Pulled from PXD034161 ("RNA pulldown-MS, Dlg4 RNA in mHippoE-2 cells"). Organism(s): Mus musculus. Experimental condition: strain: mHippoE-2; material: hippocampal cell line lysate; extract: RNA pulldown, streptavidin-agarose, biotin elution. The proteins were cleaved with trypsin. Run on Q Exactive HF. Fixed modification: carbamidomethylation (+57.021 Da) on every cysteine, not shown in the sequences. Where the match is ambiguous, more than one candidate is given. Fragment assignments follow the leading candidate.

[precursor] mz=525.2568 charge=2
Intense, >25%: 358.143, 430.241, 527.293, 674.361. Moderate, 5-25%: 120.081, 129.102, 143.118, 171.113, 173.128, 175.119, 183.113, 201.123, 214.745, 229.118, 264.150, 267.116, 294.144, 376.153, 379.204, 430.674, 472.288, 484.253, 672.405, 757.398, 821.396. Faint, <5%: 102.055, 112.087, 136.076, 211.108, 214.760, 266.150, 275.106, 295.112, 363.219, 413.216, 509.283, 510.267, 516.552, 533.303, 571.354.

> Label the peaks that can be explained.
175.119 (y1), 430.241 (y4), 527.293 (y5), 264.150 (y5++), 674.361 (y6), 821.396 (y7), 229.118 (b2), 376.153 (b3), 413.216 (y4-NH3), 509.283 (y5-H2O), 510.267 (y5-NH3), 757.398 (y7-CH4SO), 211.108 (b2-H2O), 358.143 (b3-H2O), 102.055 (a1), 201.123 (a2), 267.116 (internal-M[+15.9949]F-CO), 295.112 (internal-M[+15.9949]F), 112.087 (imm R-NH3), 120.081 (imm F)

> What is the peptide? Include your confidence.
EVM[+15.9949]FPPGTR
ID confidence: very high, 99%